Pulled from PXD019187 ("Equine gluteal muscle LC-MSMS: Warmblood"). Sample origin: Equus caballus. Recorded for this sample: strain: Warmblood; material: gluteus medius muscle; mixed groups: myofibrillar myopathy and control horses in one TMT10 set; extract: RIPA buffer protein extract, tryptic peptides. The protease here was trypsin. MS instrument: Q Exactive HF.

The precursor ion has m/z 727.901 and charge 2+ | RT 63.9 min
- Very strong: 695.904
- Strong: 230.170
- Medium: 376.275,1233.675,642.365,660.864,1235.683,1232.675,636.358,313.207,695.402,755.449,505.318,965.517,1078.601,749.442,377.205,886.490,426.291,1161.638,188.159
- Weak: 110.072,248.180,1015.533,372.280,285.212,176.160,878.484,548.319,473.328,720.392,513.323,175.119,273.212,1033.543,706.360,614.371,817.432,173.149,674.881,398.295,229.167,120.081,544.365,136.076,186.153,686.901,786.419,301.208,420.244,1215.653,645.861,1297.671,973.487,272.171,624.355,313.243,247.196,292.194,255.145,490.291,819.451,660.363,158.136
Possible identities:
1) [TMT6plex]-M[Oxidation]LSEIMEK[TMT6plex] | high, 99%
Elemental formula: C57[13C]8H113N11[15N]2O19S2
Intensity explained: 61%
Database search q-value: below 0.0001
Order taken from the database: none
Peak assignments:
tag ion: 230.170
y1: 376.275
b1: 377.205
b2-64: 426.291
b2: 490.291
y2: 505.318
b3-64: 513.323
y3: 636.358
b4-64: 642.365
parent-64^2: 695.904
b4: 706.360
y4: 749.442
b5-64: 755.449
b5: 819.451
y5: 878.484
b6-64: 886.490
y6: 965.517
b7-64: 1015.533
y7: 1078.601